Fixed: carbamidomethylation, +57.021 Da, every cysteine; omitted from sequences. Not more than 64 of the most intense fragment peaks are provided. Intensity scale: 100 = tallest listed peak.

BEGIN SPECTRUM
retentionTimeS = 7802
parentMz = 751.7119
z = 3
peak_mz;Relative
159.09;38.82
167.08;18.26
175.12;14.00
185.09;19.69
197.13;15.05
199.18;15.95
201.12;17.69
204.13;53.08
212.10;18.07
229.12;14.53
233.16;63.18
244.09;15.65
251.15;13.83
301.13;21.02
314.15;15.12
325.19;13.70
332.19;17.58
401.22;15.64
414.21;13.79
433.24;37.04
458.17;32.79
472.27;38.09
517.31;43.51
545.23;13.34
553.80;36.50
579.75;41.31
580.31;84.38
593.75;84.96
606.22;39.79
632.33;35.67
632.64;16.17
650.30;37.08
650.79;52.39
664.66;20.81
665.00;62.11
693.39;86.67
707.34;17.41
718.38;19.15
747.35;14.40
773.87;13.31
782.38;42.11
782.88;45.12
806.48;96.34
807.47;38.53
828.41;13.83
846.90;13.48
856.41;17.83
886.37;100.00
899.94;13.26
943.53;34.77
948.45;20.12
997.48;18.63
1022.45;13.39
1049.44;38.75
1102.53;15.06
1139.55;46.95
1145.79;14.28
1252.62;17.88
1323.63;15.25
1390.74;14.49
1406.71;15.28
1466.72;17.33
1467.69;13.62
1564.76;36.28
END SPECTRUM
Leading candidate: FIPPSFPN(deam)MDYHLIFTQGK 0.85
PTMs: deamidation on N8; Elemental formula: C108H153N23O28S; Calculated mass: 2252.0976 Da; Protein: HM13 (MEDL_18272, A0A8S3RFK2); Location: 130-148; Taxon: Mytilus edulis; Stretches of unproven order: F1-P3, N8-D10, G18-K19
Labelled peaks:
204.13: y2
332.19: y3
433.24: y4
580.31: y5
693.39: y6
806.48: y7
943.53: y8
472.27: y8++
553.80: y9++
1467.69: y12
1564.76: y13
782.88: y13++
856.41: y14++
899.94: y15++
948.45: y16++
632.64: y16+++
773.87: y13-H2O++
828.41: b14-H2O++
233.16: a2
414.21: YHL internal

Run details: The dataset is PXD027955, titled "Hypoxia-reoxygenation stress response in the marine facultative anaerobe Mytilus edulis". The sample was taken from Mytilus edulis. Experimental condition: material: digestive gland mitochondria; extract: phosphoprotein enrichment; treatment: hypoxia-reoxygenation (10 min anoxia, 15 min reoxygenation). Digestion was done with trypsin. For these measurements the instrument was Q Exactive.